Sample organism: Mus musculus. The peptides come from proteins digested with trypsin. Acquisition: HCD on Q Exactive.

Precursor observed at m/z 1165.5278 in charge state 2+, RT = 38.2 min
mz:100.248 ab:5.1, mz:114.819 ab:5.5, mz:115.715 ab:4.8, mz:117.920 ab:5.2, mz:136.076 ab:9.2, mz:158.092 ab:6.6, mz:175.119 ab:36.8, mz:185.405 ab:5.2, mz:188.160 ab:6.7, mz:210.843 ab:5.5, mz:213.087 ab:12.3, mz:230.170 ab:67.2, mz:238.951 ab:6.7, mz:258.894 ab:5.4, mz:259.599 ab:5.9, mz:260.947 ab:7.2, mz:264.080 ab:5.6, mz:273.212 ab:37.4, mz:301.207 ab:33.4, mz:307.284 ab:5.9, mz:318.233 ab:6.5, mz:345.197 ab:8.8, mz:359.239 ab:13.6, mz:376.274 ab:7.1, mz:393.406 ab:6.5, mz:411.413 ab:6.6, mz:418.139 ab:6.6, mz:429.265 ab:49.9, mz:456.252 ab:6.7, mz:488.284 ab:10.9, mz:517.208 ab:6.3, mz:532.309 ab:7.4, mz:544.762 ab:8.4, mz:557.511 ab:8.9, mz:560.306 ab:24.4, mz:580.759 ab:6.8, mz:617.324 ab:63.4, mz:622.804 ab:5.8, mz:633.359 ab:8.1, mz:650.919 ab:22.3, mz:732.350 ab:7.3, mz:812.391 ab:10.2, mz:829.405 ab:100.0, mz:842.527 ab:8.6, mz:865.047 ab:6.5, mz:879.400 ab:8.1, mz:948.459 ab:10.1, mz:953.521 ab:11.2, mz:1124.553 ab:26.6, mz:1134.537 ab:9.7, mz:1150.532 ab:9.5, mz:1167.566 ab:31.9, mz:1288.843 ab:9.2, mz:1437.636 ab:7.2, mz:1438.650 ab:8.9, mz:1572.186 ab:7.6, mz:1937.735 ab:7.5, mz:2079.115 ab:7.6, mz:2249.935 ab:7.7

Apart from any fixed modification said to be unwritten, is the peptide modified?
Yes. To report: a TMT 6/10/11-plex tag on the N-terminus and oxidation on M9.

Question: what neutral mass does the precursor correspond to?
M = (m/z − 1.00728) × 2 = 2329.041 Da.

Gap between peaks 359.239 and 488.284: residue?
The spacing comes out at 129.045. That corresponds to glutamate (E), residue mass 129.043.

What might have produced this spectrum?
[TMT6plex]-AQMTGTEYM[Oxidation]QDPDEEALR (confident, 99%)

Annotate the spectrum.
y1 = 175.119 | y3 = 359.239 | y4 = 488.284 | y5 = 617.324 | y6 = 732.350 | y7 = 829.405 | b1 = 301.207 | b2 = 429.265 | b3 = 560.306 | b7 = 948.459 | y1-NH3 = 158.092 | a1 = 273.212 | a3 = 532.309 | internal DP = 213.087 | Imm-Y = 136.076 | cleaved tag = 230.170

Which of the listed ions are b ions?
b1, b2, b3 and b7.